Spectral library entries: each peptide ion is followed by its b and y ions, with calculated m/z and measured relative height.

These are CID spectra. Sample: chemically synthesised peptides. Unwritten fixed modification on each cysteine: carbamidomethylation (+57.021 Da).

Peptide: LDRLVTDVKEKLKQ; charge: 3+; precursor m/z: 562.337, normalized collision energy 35
193.113 <1> b3++
229.118 <6> b2
275.171 <29> y2
299.190 <2> b5++
323.200 <6> y5++
385.219 <15> b3
387.248 <119> y6++
388.255 <41> y3
407.227 <18> b7++
436.782 <952> y7++
456.761 <5> b8++
494.295 <20> y8++
498.303 <28> b4
516.350 <63> y4
520.809 <8> b9++
544.819 <101> y9++
585.330 <90> b10++
594.353 <5> y10++
597.372 <53> b5
645.393 <240> y5
649.377 <50> b11++
650.895 <23> y11++
698.420 <47> b6
705.919 <209> b12++
769.967 <729> b13++
773.488 <78> y6
786.459 <11> y13++
813.446 <999> b7
872.556 <6> y7
912.515 <159> b8
987.583 <4> y8
1040.610 <19> b9
1088.631 <3> y9
1169.652 <5> b10
1187.699 <1> y10
1297.747 <4> b11
1410.832 <1> b12

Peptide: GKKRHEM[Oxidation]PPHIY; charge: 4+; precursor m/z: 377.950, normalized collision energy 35
182.081 <195> y1
186.124 <10> b2
203.131 <1> b5+++
246.145 <8> b6+++
265.142 <3> y4++
295.157 <368> b7+++
295.165 <368> y2
304.193 <165> b5++
313.668 <62> y5++
327.508 <30> b8+++
347.160 <2> y8+++
359.859 <29> b9+++
368.714 <26> b6++
387.186 <14> y6++
399.194 <12> y9+++
405.545 <999> b10+++
432.224 <18> y3
442.232 <135> b7++
443.240 <307> b11+++
451.707 <8> y7++
470.320 <5> b4
484.591 <9> y11+++
490.758 <24> b8++
520.237 <2> y8++
529.277 <52> y4
539.285 <31> b9++
598.287 <1> y9++
607.814 <515> b10++
626.330 <136> y5
736.421 <1> b6
773.365 <2> y6
883.457 <1> b7
902.408 <1> y7

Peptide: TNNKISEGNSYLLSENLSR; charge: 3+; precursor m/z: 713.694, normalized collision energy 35
216.098 <6> b2
229.622 <3> b4++
245.143 <5> y4++
262.151 <91> y2
286.164 <4> b5++
330.141 <8> b3
353.180 <5> y6++
375.235 <42> y3
394.201 <4> b7++
409.722 <28> y7++
458.236 <73> b4
466.264 <53> y8++
479.733 <17> b9++
489.278 <194> y4
523.249 <66> b10++
547.796 <23> y9++
571.320 <88> b5
591.312 <86> y10++
604.781 <118> b11++
618.321 <280> y5
648.333 <47> y11++
658.352 <61> b6
661.323 <489> b12++
676.844 <71> y12++
705.353 <999> y6
717.865 <16> b13++
741.365 <14> y13++
761.381 <205> b14++
784.881 <49> y14++
787.394 <64> b7
818.437 <635> y7
825.902 <169> b15++
841.423 <26> y15++
844.416 <22> b8
905.471 <27> y16++
931.521 <365> y8
939.466 <394> b17++
958.459 <33> b9
962.492 <53> y17++
1019.514 <8> y18++
1045.491 <48> b10
1094.584 <55> y9
1181.616 <22> y10
1208.554 <59> b11
1295.659 <4> y11
1321.638 <32> b12
1352.680 <1> y12
1434.722 <6> b13
1521.754 <1> b14

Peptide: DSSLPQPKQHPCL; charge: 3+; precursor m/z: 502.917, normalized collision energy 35
203.066 <80> b2
290.098 <22> b3
292.133 <4> y2
389.185 <70> y3
391.703 <14> y6++
403.182 <40> b4
440.229 <25> y7++
491.254 <999> b9++
526.244 <1> y4
552.785 <755> y9++
559.783 <17> b10++
608.309 <2> b11++
609.327 <234> y10++
628.294 <10> b6
652.843 <598> y11++
688.325 <30> b12++
696.359 <19> y12++
725.346 <3> b7
782.398 <2> y6
879.451 <6> y7
981.500 <1> b9
1007.509 <1> y8

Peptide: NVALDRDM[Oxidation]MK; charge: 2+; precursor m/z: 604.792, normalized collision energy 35
214.119 <209> b2
278.153 <98> y2
285.156 <221> b3
335.188 <31> b6++
392.701 <24> b7++
398.240 <50> b4
406.175 <39> y6++
425.189 <362> y3
462.717 <49> y7++
466.219 <316> b8++
498.236 <999> y8++
513.267 <379> b5
531.739 <82> b9++
540.216 <280> y4
547.770 <418> y9++
669.368 <47> b6
696.317 <645> y5
784.395 <752> b7
811.344 <319> y6
924.428 <284> y7
931.430 <480> b8
995.465 <619> y8
1062.471 <359> b9
1094.533 <8> y9

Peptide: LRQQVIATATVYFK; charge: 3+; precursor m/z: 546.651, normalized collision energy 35
229.126 <52> y3++
263.658 <35> b4++
270.192 <44> b2
294.181 <113> y2
313.193 <594> b5++
329.184 <44> y5++
369.735 <999> b6++
398.251 <56> b3
405.253 <878> b7++
415.226 <264> y7++
450.745 <258> y8++
455.777 <810> b8++
457.245 <290> y3
491.296 <739> b9++
507.287 <115> y9++
526.310 <234> b4
556.313 <251> y4
591.354 <163> b11++
625.378 <658> b5
657.361 <859> y5
672.885 <290> b12++
728.398 <394> y6
738.462 <725> b6
746.420 <307> b13++
809.499 <117> b7
829.445 <566> y7
900.483 <631> y8
910.547 <26> b8
981.584 <5> b9
1013.567 <108> y9
1082.632 <4> b10

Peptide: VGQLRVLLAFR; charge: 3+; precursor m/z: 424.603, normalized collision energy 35
157.097 <91> b2
175.119 <118> y1
197.116 <47> y3++
285.156 <84> b3
310.200 <157> y5++
322.187 <169> y2
327.208 <109> b6++
359.734 <96> y6++
383.750 <505> b7++
393.224 <721> y3
398.240 <164> b4
437.785 <119> y7++
440.292 <432> b8++
475.811 <101> b9++
494.327 <283> y8++
506.309 <619> y4
549.345 <95> b10++
554.341 <82> b5
558.356 <799> y9++
586.867 <999> y10++
619.393 <100> y5
653.409 <89> b6
718.461 <40> y6
766.493 <70> b7

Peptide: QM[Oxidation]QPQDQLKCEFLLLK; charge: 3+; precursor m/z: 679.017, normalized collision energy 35
260.197 <23> y2
276.101 <26> b2
317.220 <1> y5++
373.281 <18> y3
404.160 <7> b3
461.757 <18> y7++
486.365 <13> y4
501.213 <7> b4
525.804 <89> y8++
557.271 <22> b9++
582.346 <56> y9++
629.271 <9> b5
633.433 <36> y5
637.287 <143> b10++
646.376 <105> y10++
701.808 <2> b11++
703.889 <121> y11++
744.298 <16> b6
762.476 <23> y6
767.919 <42> y12++
775.342 <12> b12++
816.445 <999> y13++
831.884 <9> b13++
872.357 <83> b7
880.474 <147> y14++
888.426 <26> b14++
922.507 <74> y7
944.968 <13> b15++
953.992 <14> y15++
985.441 <14> b8
1050.602 <14> y8
1113.536 <4> b9
1163.686 <3> y9
1273.566 <1> b10
1291.744 <1> y10
1406.771 <1> y11

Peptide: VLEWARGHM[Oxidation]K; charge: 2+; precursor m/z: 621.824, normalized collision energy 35
213.160 <167> b2
294.148 <175> y2
342.202 <109> b3
358.187 <15> y6++
378.214 <45> b6++
431.207 <54> y3
451.227 <517> y7++
475.254 <443> b8++
488.229 <155> y4
528.282 <99> b4
548.771 <999> b9++
572.290 <489> y9++
599.319 <500> b5
644.330 <112> y5
715.367 <264> y6
755.420 <248> b6
812.441 <102> b7
901.446 <369> y7
949.500 <738> b8
1030.489 <271> y8
1096.536 <150> b9
1143.573 <8> y9

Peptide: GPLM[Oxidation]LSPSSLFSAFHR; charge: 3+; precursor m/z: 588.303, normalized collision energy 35
175.119 <19> y1
230.127 <6> y3++
265.645 <19> y4++
268.166 <70> b3
309.161 <74> y5++
312.178 <82> y2
382.696 <200> y6++
415.201 <118> b4
439.238 <49> y7++
459.246 <297> y3
482.754 <53> y8++
526.270 <23> y9++
528.285 <170> b5
530.283 <278> y4
574.796 <444> y10++
615.317 <85> b6
617.315 <657> y5
618.312 <999> y11++
674.854 <784> y12++
712.370 <8> b7
748.372 <810> y13++
764.384 <502> y6
794.895 <92> b15++
799.402 <43> b8
804.914 <452> y14++
853.440 <2> y15++
877.468 <36> y7
886.434 <164> b9
964.500 <38> y8
999.518 <220> b10
1051.532 <14> y9
1146.586 <21> b11
1148.585 <48> y10
1233.618 <3> b12
1235.617 <12> y11
1304.656 <3> b13
1348.701 <3> y12
1451.724 <6> b14

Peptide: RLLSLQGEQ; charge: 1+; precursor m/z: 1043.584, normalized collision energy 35
333.140 <4> y3
383.277 <20> b3
461.199 <15> y4
470.309 <29> b4
574.283 <5> y5
583.393 <66> b5
661.315 <15> y6
711.451 <76> b6
768.473 <96> b7
774.399 <5> y7
887.483 <21> y8
897.515 <999> b8

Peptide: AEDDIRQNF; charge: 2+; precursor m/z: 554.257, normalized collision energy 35
166.086 <61> y1
201.087 <344> b2
280.129 <121> y2
316.114 <190> b3
339.190 <3> y5++
350.667 <6> b6++
408.188 <109> y3
431.141 <281> b4
454.217 <190> y7++
471.717 <632> b8++
518.738 <65> y8++
544.225 <257> b5
564.289 <925> y4
677.373 <332> y5
700.326 <296> b6
792.400 <253> y6
828.385 <299> b7
907.427 <999> y7
942.428 <202> b8
1036.469 <4> y8

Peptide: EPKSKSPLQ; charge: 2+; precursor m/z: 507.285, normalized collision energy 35
147.076 <63> y1
227.103 <13> b2
260.160 <13> y2
329.182 <5> b6++
330.190 <2> y6++
355.198 <16> b3
357.213 <64> y3
394.237 <319> y7++
434.250 <304> b8++
442.764 <999> y8++
444.245 <61> y4
570.325 <12> b5
572.340 <21> y5
657.357 <13> b6
659.372 <115> y6
754.409 <9> b7
787.467 <21> y7
867.493 <95> b8
884.520 <7> y8